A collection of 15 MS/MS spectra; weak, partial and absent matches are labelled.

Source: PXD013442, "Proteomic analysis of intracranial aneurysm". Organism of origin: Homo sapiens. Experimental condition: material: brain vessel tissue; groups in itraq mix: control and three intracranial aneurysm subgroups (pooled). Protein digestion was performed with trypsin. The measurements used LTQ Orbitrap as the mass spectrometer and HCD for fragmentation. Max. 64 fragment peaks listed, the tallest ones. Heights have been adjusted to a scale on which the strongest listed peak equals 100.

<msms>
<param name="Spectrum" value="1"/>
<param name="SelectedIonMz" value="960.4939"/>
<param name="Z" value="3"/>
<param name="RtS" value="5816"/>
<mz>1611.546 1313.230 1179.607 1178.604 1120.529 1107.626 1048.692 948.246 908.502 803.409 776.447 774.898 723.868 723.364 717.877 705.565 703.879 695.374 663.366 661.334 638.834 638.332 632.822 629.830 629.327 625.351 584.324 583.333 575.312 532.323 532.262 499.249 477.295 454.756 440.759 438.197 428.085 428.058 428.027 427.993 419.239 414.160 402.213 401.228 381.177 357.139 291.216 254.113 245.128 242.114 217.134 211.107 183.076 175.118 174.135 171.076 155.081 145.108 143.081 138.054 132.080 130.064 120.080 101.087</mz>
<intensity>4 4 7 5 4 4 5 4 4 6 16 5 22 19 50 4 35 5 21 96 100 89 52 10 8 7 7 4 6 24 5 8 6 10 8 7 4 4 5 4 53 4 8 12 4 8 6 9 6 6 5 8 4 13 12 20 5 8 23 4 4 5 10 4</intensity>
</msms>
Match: (+144.10)-GPP(+15.99)GRP(+15.99)GLP(+15.99)GADGLP(+15.99)GPP(+15.99)GTMLMLPFR - leaning
Fragment matches:
F immonium 120.08
P(+15.99)G-CO internal 143.08
intact tag 145.11
GP internal 155.08
P(+15.99)G internal 171.08
a1 174.14
y1 175.12
PP(+15.99) internal 211.11
PF-CO internal 217.13
P(+15.99)GA internal 242.11
PF internal 245.13
P(+15.99)GAD internal 357.14
P(+15.99)GPP(+15.99) internal 381.18
y3-H2O 401.23
y3-NH3 402.21
P(+15.99)GADG internal 414.16
y3 419.24
P(+15.99)GPP(+15.99)G internal 438.20
b8++ 454.76
y4 532.32
b11++ 575.31
b5 625.35
y11-H2O++ 629.33
y11-H2O++ isotope 629.83
b12++ 632.82
y11++ 638.33
y11++ isotope 638.83
b13++ 661.33
y5 663.37
b14++ 717.88
y13++ 723.36
y13++ isotope 723.87
y6 776.45
b8 908.50
y10 1178.60
y10 isotope 1179.61

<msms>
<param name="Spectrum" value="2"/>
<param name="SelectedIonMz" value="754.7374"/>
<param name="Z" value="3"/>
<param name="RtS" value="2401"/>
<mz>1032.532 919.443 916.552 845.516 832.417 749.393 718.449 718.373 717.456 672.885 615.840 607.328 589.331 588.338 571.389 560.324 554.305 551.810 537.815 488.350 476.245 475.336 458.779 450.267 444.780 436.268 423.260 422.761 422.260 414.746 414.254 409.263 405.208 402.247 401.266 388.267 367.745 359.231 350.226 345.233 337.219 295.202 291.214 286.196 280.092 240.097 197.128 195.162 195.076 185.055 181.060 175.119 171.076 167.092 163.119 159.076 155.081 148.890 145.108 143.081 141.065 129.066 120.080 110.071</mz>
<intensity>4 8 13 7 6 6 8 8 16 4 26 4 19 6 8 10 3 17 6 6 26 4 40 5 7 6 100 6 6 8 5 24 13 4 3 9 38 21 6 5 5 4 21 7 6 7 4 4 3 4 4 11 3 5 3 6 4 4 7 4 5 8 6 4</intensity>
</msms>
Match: (+144.10)-K(+144.10)ATQQAE(+57.02)QLSNELATER - fairly confident
Fragment matches:
y1 175.12
b3-H2O++ 286.20
b3++ 295.20
b4-H2O++ 350.23
b4++ 359.23
y3 405.21
b5-H2O++ 414.25
b5-NH3++ 414.75
b5++ 423.26
b6-NH3++ 450.27
b6++ 458.78
y4 476.25
b2 488.35
b7++ 551.81
b3-H2O 571.39
y5 589.33
b8-NH3++ 607.33
b8++ 615.84
b4 717.46
y6 718.37
y7 832.42
b5 845.52
b6 916.55
y8 919.44
y9 1032.53

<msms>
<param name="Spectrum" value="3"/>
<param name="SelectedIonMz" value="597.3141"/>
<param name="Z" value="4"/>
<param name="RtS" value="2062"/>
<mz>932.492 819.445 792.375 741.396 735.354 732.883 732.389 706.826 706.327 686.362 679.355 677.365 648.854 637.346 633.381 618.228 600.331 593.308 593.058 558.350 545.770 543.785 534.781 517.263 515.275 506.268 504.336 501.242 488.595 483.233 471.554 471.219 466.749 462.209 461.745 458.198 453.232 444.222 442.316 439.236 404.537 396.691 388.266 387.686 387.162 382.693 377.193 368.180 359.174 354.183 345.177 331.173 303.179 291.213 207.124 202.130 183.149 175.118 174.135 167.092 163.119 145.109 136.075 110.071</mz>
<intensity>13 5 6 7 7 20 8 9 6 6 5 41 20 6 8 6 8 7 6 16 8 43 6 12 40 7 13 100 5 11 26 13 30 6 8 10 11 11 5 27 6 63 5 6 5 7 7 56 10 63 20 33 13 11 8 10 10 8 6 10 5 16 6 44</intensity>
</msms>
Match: (+144.10)-GEP(+15.99)GPHGIQGPIGPP(+15.99)GEEGK(+144.10)R - leaning
Fragment matches:
H immonium 110.07
intact tag 145.11
a1 174.14
y1 175.12
b1 202.13
a2 303.18
b2 331.17
b6-H2O++ 359.17
b6++ 368.18
b7-H2O++ 387.69
b7++ 396.69
b3 444.22
b8++ 453.23
P(+15.99)GPHG internal 462.21
y7++ 466.75
b4-H2O 483.23
b4 501.24
y3 504.34
y8-H2O++ 506.27
y8++ 515.28
b9++ 517.26
y9-H2O++ 534.78
y9++ 543.79
b10++ 545.77
precursor-NH3++++ 593.06
precursor-NH3++++ isotope 593.31
y10++ 600.33
y4 633.38
y11++ 648.85
y12++ 677.37
b13++ 679.36
y13-H2O++ 732.39
y13-NH3++ 732.88
b6 735.35
y13++ 741.40
b7 792.38
y6 819.45
y7 932.49

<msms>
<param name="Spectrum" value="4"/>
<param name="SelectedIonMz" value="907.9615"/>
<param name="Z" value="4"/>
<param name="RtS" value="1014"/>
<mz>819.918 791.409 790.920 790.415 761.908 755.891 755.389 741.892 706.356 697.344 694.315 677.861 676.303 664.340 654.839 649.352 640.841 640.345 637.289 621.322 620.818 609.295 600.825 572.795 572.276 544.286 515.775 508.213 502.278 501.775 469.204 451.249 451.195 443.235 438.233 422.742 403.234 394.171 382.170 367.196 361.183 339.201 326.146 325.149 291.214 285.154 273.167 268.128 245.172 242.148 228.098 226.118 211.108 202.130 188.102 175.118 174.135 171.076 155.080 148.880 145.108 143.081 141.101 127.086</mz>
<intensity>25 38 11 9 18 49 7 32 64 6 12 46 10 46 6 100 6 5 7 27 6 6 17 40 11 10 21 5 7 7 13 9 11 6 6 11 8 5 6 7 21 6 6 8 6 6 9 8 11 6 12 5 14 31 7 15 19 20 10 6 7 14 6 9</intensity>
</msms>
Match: (+144.10)-GAP(+15.99)GEK(+144.10)GEGGPP(+15.99)GVAGPP(+15.99)GGSGPAGPP(+15.99)GP(+15.99)QGVK(+144.10)GER - tentative / (+144.10)-GAP(+15.99)GEK(+144.10)GEGGPP(+15.99)GVAGPP(+15.99)GGSGPAGP(+15.99)P(+15.99)GPQGVK(+144.10)GER - doubtful
Fragment matches for the first candidate:
GP-CO internal 127.09
P(+15.99)G-CO internal 143.08
intact tag 145.11
GP internal 155.08
P(+15.99)G internal 171.08
a1 174.14
y1 175.12
b1 202.13
PP(+15.99) internal 211.11
AGP internal 226.12
P(+15.99)GG internal 228.10
a2 245.17
GPP(+15.99) internal 268.13
b2 273.17
QGV internal 285.15
GGPP(+15.99) internal 325.15
y3 361.18
PP(+15.99)GV internal 367.20
b6++ 422.74
PP(+15.99)GVA internal 438.23
b4 443.24
b7++ 451.25
P(+15.99)GP(+15.99)QG internal 469.20
b8++ 515.78
b9++ 544.29
b5 572.28
b10++ 572.80
y10++ 600.83
b11++ 621.32
y11-H2O++ 640.35
y11-NH3++ 640.84
y11++ 649.35
y20+++ 664.34
y12++ 677.86
b13-H2O++ 697.34
b13++ 706.36
b14++ 755.89
y14++ 761.91
y15++ 790.42
y15++ isotope 790.92
b15++ 791.41
b16++ 819.92

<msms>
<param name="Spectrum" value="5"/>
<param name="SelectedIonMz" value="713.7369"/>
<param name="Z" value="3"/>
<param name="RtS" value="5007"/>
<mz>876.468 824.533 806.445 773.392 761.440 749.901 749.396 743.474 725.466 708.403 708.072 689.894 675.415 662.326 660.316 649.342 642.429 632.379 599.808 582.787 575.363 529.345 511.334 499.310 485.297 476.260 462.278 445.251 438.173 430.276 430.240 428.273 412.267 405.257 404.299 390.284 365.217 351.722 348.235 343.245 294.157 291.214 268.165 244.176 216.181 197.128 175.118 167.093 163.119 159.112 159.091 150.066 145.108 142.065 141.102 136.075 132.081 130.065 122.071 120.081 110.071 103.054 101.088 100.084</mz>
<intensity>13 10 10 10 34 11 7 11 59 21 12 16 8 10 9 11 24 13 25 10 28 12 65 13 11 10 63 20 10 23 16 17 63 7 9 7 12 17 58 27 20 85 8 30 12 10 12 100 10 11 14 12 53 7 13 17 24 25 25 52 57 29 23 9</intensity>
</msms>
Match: (+144.10)-VVSVLTVVH(+57.02)QDWLNGK(+144.10) - leaning
Fragment matches:
H immonium 110.07
intact tag 145.11
W immonium 159.09
a1 216.18
b1 244.18
y1 291.21
VH(+57.02) internal 294.16
b2 343.25
y2 348.24
b3-H2O 412.27
b3 430.28
H(+57.02)QD internal 438.17
y3-NH3 445.25
y3 462.28
b4-H2O 511.33
b4 529.35
y4 575.36
y8++ 599.81
b10++ 632.38
b5 642.43
y9++ 649.34
b11++ 689.89
precursor-NH3+++ 708.07
precursor-NH3+++ isotope 708.40
b6-H2O 725.47
b6 743.47
y11++ 749.40
y11++ isotope 749.90
y5 761.44
b7-H2O 824.53
y6 876.47

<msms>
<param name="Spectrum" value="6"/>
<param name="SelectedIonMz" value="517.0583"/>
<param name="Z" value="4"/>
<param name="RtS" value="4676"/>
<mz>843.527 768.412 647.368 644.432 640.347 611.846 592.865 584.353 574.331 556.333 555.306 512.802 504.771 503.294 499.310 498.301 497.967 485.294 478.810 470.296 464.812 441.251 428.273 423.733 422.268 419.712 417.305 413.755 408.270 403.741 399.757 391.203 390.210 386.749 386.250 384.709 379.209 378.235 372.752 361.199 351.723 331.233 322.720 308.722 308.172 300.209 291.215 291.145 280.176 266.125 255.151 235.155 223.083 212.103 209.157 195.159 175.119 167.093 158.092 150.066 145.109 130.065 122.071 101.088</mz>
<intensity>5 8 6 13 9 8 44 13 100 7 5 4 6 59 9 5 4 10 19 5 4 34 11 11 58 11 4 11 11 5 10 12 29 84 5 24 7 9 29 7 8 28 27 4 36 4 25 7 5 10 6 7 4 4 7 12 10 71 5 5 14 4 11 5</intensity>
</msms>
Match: (+144.10)-K(+144.10)LNQALLDLH(+57.02)ALGSAR - fairly confident
Fragment matches:
intact tag 145.11
y1-NH3 158.09
y1 175.12
b1++ 209.16
H(+57.02)A internal 266.13
LH(+57.02)-CO internal 280.18
LH(+57.02) internal 308.17
b3++ 322.72
b4-NH3++ 378.24
LH(+57.02)A internal 379.21
y7++ 384.71
b4++ 386.75
y4 390.21
b5-NH3++ 413.76
b1 417.31
b5++ 422.27
y8++ 441.25
b6-NH3++ 470.30
b6++ 478.81
b10+++ 497.97
b10+++ isotope 498.30
y5 503.29
precursor-NH3++++ 512.80
y10++ 555.31
y6 574.33
b8-NH3++ 584.35
b8++ 592.87
y11++ 611.85
b3 644.43
y12++ 647.37
y7 768.41
b5 843.53

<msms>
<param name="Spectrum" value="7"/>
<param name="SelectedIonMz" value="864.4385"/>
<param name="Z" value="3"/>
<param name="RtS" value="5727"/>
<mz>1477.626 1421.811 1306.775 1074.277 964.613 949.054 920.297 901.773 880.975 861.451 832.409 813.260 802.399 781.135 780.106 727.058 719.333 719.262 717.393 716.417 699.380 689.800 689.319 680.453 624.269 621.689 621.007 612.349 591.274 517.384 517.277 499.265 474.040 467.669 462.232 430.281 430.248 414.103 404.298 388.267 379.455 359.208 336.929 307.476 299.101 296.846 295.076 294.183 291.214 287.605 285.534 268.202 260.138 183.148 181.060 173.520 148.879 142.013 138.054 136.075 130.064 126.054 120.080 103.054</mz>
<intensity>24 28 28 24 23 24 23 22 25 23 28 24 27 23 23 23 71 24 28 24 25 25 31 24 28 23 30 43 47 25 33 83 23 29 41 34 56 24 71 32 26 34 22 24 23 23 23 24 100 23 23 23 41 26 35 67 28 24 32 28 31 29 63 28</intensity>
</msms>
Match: (+144.10)-DVASLSSQLQDTQELLQEE(+57.02)TR - doubtful
Fragment matches:
b1 260.14
b2 359.21
b3 430.25
y3 462.23
b4-H2O 499.27
b4 517.28
y4 591.27
b5-H2O 612.35
b6-H2O 699.38
b6 717.39
y5 719.33
y6 832.41

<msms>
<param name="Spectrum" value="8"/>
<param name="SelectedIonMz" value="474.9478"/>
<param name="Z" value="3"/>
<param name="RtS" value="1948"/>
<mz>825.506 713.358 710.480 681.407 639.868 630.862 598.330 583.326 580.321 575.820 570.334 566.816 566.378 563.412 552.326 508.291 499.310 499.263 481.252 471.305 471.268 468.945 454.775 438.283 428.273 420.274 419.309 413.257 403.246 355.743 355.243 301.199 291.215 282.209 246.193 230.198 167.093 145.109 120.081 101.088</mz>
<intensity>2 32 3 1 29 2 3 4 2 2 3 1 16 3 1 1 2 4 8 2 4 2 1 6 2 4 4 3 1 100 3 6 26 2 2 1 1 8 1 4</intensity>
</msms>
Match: (+144.10)-LD(-18.01)GSVDFK(+144.10)K(+144.10) - tentative / (+144.10)-LDGS(-18.01)VDFK(+144.10)K(+144.10) - doubtful
Fragment matches for the first candidate:
F immonium 120.08
intact tag 145.11
a1 230.20
y2++ 282.21
y1 291.22
y3++ 355.74
y4++ 413.26
FK(+144.10) internal 420.27
precursor-H2O+++ 468.95
a4 471.27
b4-H2O 481.25
b4 499.26
y2 563.41
b8++ 566.82
a5 570.33
b5-H2O 580.32
y8++ 583.33
b5 598.33
y3 710.48
b6 713.36
y4 825.51

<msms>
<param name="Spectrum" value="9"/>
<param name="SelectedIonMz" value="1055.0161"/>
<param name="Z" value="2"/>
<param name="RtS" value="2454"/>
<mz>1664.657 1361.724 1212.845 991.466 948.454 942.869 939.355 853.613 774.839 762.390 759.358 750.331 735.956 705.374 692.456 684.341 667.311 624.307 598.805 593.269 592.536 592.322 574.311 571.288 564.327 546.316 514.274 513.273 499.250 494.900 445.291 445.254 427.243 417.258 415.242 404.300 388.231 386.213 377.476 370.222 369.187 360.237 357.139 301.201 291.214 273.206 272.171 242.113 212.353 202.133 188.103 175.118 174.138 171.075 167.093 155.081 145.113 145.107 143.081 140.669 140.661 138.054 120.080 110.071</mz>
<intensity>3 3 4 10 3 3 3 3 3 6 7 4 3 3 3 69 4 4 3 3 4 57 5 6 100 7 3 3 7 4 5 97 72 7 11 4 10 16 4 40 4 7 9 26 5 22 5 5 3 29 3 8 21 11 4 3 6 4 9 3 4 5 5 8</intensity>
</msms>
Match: (+144.10)-GVSGFP(+15.99)GADGIP(+15.99)GHP(+15.99)GQGGPR - leaning
Fragment matches:
H immonium 110.07
F immonium 120.08
P(+15.99)G-CO internal 143.08
GP internal 155.08
P(+15.99)G internal 171.08
a1 174.14
y1 175.12
b1 202.13
P(+15.99)GA internal 242.11
y2 272.17
a2 273.21
b2 301.20
P(+15.99)GAD internal 357.14
a3 360.24
y4-NH3 369.19
b3-H2O 370.22
y4 386.21
b3 388.23
a4 417.26
b4-H2O 427.24
b4 445.25
y5 514.27
a5 564.33
y6 571.29
b5-H2O 574.31
b5 592.32
y7-NH3 667.31
y7 684.34
b6 705.37
y16++ 759.36
b7 762.39
b9 948.45
y10 991.47

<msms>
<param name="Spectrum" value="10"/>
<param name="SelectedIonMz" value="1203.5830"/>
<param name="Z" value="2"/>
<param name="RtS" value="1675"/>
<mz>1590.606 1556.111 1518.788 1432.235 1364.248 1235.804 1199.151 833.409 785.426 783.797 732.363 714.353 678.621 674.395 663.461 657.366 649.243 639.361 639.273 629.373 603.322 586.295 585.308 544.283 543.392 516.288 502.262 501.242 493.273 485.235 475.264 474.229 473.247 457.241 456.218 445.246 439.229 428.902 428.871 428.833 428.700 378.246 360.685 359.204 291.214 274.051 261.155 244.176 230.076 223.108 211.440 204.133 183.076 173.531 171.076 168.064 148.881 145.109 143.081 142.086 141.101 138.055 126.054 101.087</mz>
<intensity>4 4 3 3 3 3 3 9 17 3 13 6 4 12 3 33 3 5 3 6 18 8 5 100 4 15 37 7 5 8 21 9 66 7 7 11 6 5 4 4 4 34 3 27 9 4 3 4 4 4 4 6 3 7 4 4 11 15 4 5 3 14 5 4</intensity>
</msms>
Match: (+144.10)-VDNALQSGNSQESVTEQD(-18.01)SK(+144.10) - fairly confident
Fragment matches:
intact tag 145.11
DN internal 230.08
b1 244.18
y1 291.21
b2 359.20
y2 378.25
b3-NH3 456.22
b3 473.25
y3 475.26
a4 516.29
b4 544.28
y4-H2O 585.31
y4-NH3 586.30
y4 603.32
a5 629.37
b5-H2O 639.36
b5 657.37
y5-H2O 714.35
y5 732.36
b6 785.43
y6 833.41

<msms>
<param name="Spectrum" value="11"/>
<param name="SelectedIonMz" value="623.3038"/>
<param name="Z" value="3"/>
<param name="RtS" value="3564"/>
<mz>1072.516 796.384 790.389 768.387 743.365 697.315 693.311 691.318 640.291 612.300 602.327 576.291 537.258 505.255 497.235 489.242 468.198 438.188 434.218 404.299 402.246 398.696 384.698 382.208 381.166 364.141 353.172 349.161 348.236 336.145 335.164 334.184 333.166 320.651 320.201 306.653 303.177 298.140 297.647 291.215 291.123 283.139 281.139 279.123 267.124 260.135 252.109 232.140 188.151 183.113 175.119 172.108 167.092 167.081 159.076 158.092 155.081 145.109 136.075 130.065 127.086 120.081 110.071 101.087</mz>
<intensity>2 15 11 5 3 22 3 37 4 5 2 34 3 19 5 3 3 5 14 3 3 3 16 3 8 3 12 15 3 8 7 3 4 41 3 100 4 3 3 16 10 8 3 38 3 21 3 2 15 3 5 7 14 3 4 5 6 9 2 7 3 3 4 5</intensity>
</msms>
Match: (+144.10)-DWH(+57.02)GVPGQVDAAMAGR - leaning
Fragment matches:
H immonium 110.07
PG-CO internal 127.09
intact tag 145.11
PG internal 155.08
y1-NH3 158.09
y1 175.12
y2 232.14
H(+57.02)G internal 252.11
b1 260.14
PGQ internal 283.14
y3 303.18
b3++ 320.65
b4++ 349.16
WH(+57.02)-CO internal 353.17
WH(+57.02) internal 381.17
VPGQ internal 382.21
b5++ 398.70
y4 434.22
WH(+57.02)G internal 438.19
PGQVD internal 497.24
y5 505.26
WH(+57.02)GV internal 537.26
y6 576.29
a3 612.30
b3 640.29
y7 691.32
b4 697.32
a5 768.39
y8 790.39
b5 796.38
y11 1072.52

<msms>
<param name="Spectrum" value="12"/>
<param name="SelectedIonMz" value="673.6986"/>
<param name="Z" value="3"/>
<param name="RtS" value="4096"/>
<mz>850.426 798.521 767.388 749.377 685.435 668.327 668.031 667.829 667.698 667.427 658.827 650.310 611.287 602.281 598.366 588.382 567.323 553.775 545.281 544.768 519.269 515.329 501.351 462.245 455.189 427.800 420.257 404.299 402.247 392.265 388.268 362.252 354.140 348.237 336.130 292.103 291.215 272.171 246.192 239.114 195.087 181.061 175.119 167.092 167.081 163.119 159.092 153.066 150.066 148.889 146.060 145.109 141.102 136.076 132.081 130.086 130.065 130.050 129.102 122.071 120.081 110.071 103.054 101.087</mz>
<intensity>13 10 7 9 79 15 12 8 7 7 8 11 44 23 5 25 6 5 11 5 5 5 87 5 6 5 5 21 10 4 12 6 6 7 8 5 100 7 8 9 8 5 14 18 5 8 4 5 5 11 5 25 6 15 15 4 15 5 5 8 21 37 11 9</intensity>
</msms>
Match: (+144.10)-FTC(+71.04)TVTHTDLPSPLK(+144.10) - leaning
Fragment matches:
H immonium 110.07
F immonium 120.08
intact tag 145.11
TH internal 239.11
y1 291.22
HTD-H2O internal 336.13
HTD internal 354.14
y2 404.30
THTD internal 455.19
y3 501.35
b8-H2O++ 544.77
b8++ 553.78
y9-H2O++ 567.32
y4 588.38
b9-H2O++ 602.28
b9++ 611.29
b4-H2O 650.31
b10-H2O++ 658.83
y5-H2O 667.43
precursor-H2O+++ 667.70
b10++ 667.83
precursor-H2O+++ isotope 668.03
y5 685.44
b5-H2O 749.38
b5 767.39
y6 798.52
b6-H2O 850.43

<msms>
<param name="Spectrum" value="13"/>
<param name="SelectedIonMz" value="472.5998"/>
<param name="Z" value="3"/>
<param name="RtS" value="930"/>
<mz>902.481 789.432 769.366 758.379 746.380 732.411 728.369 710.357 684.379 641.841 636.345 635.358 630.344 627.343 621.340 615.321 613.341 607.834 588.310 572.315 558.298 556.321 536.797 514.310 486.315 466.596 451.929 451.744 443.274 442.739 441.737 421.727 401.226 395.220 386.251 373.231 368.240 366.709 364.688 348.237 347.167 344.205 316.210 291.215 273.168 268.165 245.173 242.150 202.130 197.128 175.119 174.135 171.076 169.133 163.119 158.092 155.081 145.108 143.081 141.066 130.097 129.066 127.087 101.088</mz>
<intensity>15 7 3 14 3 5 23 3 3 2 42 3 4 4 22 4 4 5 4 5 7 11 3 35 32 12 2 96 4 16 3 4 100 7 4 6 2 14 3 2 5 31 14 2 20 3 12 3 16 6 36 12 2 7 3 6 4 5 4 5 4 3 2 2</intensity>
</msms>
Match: (+144.10)-GAAGLP(+15.99)GP(+15.99)K(+144.10)GDR - leaning
Fragment matches:
AG internal 129.07
AA internal 143.08
intact tag 145.11
y1-NH3 158.09
P(+15.99)G internal 171.08
a1 174.14
y1 175.12
b1 202.13
AGL internal 242.15
a2 245.17
b2 273.17
a3 316.21
b3 344.21
y3 347.17
y5++ 366.71
a4 373.23
P(+15.99)K(+144.10) internal 386.25
y6++ 395.22
b4 401.23
y7-H2O++ 442.74
GP(+15.99)K(+144.10) internal 443.27
y7++ 451.74
precursor-H2O+++ 466.60
a5 486.32
b5 514.31
y9++ 536.80
P(+15.99)GP(+15.99)K(+144.10) internal 556.32
P(+15.99)K(+144.10)GD internal 558.30
y10++ 572.32
y11++ 607.83
P(+15.99)GP(+15.99)K(+144.10)G internal 613.34
b11++ 621.34
b7 684.38
P(+15.99)GP(+15.99)K(+144.10)GD internal 728.37
y5 732.41
y6 789.43
y7 902.48

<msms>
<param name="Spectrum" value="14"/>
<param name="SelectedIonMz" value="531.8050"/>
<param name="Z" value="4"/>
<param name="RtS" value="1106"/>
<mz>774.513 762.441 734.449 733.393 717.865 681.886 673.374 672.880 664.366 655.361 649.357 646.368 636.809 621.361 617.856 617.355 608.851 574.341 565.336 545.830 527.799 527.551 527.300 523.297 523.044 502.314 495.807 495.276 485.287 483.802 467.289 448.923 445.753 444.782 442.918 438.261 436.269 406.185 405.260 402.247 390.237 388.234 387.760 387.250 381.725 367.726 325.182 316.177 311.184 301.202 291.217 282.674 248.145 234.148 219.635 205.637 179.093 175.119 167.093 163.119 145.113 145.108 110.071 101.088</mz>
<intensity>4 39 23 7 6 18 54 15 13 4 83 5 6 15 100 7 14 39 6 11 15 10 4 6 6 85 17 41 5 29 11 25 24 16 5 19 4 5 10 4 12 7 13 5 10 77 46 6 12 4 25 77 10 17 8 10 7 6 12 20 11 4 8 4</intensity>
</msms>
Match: (+144.10)-VH(+57.02)GPGIQSGTTNK(+144.10)PNK(+144.10) - leaning
Fragment matches:
H immonium 110.07
b2++ 219.64
b3++ 248.15
y1 291.22
b5-H2O++ 316.18
b5++ 325.18
b6++ 381.73
y2-H2O 387.25
y4++ 387.76
y2-NH3 388.23
y2 405.26
H(+57.02)GPG internal 406.19
y5-NH3++ 436.27
b2 438.26
y5++ 444.78
b7++ 445.75
a3 467.29
y3-NH3 485.29
y3 502.31
precursor-H2O++++ 527.30
precursor-NH3++++ 527.55
precursor-NH3++++ isotope 527.80
y7++ 545.83
y8-H2O++ 565.34
y8++ 574.34
y9-H2O++ 608.85
y9++ 617.86
a5 621.36
b5 649.36
y10-H2O++ 672.88
y10-NH3++ 673.37
y10++ 681.89
a6 734.45
b6 762.44
y4 774.51

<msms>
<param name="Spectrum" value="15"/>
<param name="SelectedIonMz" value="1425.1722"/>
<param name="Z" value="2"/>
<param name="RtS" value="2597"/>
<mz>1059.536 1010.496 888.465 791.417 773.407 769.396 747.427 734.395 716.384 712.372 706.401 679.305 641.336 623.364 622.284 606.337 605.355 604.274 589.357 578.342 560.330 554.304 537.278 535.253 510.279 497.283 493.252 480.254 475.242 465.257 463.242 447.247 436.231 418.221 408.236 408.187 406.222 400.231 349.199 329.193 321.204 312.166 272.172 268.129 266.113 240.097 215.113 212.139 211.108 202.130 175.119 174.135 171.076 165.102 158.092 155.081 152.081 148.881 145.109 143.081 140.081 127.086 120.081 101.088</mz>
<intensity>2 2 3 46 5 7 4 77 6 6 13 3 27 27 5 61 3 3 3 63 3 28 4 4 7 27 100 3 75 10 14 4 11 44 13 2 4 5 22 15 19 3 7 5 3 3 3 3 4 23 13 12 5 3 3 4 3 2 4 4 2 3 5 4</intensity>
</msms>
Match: (+144.10)-GFSGLQGPP(+15.99)GPP(+15.99)GSP(+15.99)GEQGPSGASGPAGPR - tentative
Fragment matches:
F immonium 120.08
GP-CO internal 127.09
P(+15.99)G-CO internal 143.08
intact tag 145.11
GP internal 155.08
y1-NH3 158.09
P(+15.99)G internal 171.08
a1 174.14
y1 175.12
b1 202.13
PP(+15.99) internal 211.11
GPP(+15.99) internal 268.13
y2 272.17
y3-NH3 312.17
a2 321.20
y3 329.19
b2 349.20
y4 400.23
a3 408.24
b3-H2O 418.22
b3 436.23
a4 465.26
b4-H2O 475.24
y5-NH3 480.25
b4 493.25
y5 497.28
PP(+15.99)GPP(+15.99)G internal 535.25
y6-NH3 537.28
y6 554.30
a5 578.34
b5 606.34
y7 641.34
a6 706.40
y8 712.37
b6-H2O 716.38
b6 734.40
y9 769.40
b7-H2O 773.41
b7 791.42
b8 888.47
y12 1010.50